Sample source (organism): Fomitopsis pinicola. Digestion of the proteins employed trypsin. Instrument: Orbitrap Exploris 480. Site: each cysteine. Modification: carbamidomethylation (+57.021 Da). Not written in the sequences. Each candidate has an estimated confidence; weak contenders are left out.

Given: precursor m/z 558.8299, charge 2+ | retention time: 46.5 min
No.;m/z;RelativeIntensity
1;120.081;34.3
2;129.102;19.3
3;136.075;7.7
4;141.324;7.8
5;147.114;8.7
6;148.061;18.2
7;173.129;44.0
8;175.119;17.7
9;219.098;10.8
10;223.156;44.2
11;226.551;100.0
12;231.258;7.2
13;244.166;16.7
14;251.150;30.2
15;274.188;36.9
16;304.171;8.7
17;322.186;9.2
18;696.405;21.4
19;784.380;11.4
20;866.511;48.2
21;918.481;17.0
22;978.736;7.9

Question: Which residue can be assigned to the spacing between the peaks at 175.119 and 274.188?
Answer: The difference is 99.069, which corresponds to valine (V), residue mass 99.068.

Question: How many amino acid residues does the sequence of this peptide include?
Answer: 10 residues long.

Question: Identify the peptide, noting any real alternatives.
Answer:
1. HIAVPLPDVR (0.99)

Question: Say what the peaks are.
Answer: 175.119 y1 | 274.188 y2 | 696.405 y6 | 866.511 y8 | 251.150 b2 | 322.186 b3 | 223.156 a2

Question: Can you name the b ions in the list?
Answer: b2 and b3.